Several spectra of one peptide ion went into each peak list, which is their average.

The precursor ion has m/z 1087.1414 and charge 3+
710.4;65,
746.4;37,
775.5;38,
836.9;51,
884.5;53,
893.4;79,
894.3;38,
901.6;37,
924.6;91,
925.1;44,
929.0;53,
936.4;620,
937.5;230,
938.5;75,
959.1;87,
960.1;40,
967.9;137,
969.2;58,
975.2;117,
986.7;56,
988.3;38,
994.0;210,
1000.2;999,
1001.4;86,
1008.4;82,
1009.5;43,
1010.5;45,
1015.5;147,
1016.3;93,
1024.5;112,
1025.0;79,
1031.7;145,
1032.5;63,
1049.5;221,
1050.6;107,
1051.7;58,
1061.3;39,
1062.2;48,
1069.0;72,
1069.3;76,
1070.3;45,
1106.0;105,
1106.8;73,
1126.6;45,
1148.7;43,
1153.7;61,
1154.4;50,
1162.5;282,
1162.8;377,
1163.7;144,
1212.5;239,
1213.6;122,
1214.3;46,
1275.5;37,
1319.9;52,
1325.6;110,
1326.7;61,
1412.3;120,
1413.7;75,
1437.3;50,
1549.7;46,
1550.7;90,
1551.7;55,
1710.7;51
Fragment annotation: {"710.4": "y6", "936.4": "y8", "1049.5": "y9", "1212.5": "y10", "1325.6": "y11", "1549.7": "y13", "1062.2": "y17^2+", "1126.6": "y18^2+", "1000.2": "y24^3+", "893.4": "b7", "1008.4": "b8", "1550.7": "b12", "1710.7": "b13", "924.6": "b14^2+", "967.9": "b15^2+", "1024.5": "b16^2+", "1106.0": "b17^2+", "1162.8": "b18^2+", "1275.5": "b20^2+", "959.1": "b15-H2O^2+", "1015.5": "b16-H2O^2+", "894.3": "b7 M+1", "937.5": "y8 M+1", "1009.5": "b8 M+1", "1050.6": "y9 M+1", "1213.6": "y10 M+1", "1326.7": "y11 M+1", "1551.7": "b12 M+1"}
Peptide: FDFPDRDDENWLC[Carbamidomethyl]HSLYLPESESMTR
ID confidence: 99%
PTMs: carbamidomethylation on C13
Formula: C142H203N37O48S2
Monoisotopic mass: 3258.4023 Da
Matched intensity: 62%
Cleavages seen: 12 of 25
Protein's organism: Escherichia coli

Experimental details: The biological material was derived from Escherichia coli. Precursor fragmentation: CID. Low-resolution MS/MS; allow 0.5 m/z on fragment masses.